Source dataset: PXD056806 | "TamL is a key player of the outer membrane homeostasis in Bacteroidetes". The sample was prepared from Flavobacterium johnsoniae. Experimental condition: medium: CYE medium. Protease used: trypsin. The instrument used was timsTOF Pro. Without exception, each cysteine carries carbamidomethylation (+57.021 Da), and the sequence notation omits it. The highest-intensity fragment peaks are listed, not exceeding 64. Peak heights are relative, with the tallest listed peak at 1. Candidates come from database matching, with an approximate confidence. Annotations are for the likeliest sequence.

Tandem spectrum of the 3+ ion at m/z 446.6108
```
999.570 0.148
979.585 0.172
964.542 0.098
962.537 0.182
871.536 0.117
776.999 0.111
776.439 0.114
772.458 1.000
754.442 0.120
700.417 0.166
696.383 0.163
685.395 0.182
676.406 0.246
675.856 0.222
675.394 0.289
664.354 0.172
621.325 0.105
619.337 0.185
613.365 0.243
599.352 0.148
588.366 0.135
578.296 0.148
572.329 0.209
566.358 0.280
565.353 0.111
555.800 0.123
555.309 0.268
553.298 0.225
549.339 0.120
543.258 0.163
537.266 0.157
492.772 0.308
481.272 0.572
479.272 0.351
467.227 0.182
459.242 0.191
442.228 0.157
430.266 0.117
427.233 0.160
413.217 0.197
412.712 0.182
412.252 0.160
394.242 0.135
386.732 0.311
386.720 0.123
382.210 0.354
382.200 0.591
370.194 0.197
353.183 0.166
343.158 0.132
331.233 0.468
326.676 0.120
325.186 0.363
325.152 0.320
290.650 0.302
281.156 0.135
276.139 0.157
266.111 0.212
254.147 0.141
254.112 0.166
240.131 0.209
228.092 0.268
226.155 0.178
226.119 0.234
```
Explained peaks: 331.233 = y3 +IAK, 588.366 = y6 +SAV, 675.394 = y7 +S, 772.458 = y8 +P, 386.732 = y8^2, 871.536 = y9 +V, 999.570 = y10 +Q, 566.358 = b5, 754.442 = y8-H2O, 549.339 = b5-NH3, 325.186 = int. PQV, 343.158 = int. PSSA, 442.228 = int. PSSAV, 555.309 = int. PSSAVI
What it could be:
1. IKPQVPSSAVIAK - very high, 99%
Modifications: none
Formula: C61H108N16O17
Monoisotopic mass: 1336.8078 Da
Share of listed intensity explained: 28%
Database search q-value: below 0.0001
Protein: Glycosyl hydrolase-like 10 domain-containing protein (Fjoh_4809, A5FAG6)
Measured neutral mass: 1336.811 Da
Order not fixed by the main ion series: I1-P3, S8-V10, I11-K13